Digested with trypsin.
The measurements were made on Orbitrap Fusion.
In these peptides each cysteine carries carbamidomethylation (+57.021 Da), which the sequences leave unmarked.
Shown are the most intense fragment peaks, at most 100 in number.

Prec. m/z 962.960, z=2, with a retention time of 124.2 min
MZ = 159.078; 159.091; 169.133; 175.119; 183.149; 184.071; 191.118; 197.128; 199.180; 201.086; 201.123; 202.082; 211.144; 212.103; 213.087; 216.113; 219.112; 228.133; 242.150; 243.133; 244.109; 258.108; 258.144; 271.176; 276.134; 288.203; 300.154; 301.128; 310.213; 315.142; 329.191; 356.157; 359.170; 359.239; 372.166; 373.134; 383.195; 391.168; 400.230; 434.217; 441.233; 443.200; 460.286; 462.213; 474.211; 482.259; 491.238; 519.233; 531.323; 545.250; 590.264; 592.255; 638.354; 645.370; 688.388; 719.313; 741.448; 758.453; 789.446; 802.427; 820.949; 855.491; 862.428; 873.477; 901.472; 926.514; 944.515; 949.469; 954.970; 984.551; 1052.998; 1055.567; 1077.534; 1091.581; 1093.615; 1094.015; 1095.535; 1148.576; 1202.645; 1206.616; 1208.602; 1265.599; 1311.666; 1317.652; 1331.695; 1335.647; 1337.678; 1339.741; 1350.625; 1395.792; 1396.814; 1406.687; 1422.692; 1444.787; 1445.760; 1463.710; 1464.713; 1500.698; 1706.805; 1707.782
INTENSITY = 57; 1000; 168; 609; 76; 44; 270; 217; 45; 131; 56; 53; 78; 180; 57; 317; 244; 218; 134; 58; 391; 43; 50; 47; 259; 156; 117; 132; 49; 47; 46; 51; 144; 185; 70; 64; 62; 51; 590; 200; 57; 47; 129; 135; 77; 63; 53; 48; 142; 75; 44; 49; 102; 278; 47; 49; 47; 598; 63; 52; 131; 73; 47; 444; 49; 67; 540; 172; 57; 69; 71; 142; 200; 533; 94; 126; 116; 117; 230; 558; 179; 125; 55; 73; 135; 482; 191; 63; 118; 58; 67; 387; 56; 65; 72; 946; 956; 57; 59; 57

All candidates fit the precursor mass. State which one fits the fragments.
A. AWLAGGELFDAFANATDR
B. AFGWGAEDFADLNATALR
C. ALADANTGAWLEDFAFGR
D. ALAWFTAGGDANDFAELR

B - AFGWGAEDFADLNATALR. b and y ion matches: 2 for A, 21 for B, 1 for C and 2 for D.

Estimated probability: 99%
Peak annotations: imm(W) 159.091, y1 175.119, a2 191.118, int. AE 201.086, int. GW-CO 216.113, b2 219.112, int. LN 228.133, int. GW 244.109, int. GAE 258.108, y2-NH3 271.176, b3 276.134, y2 288.203, int. ADL 300.154, int. GWG 301.128, int. WGA 315.142, y3 359.239, int. GWGA 372.166, int. GAED 373.134, a4 434.217, y4 460.286, b4 462.213, a5 491.238, b5 519.233, y5 531.323, b6 590.264, y6 645.370, b7 719.313, y7 758.453, y8 873.477, y9 944.515, y10 1091.581, y11 1206.616, y12-H2O 1317.652, y12 1335.647, y13 1406.687, y14 1463.710, y14 M+1 1464.713, y16 1706.805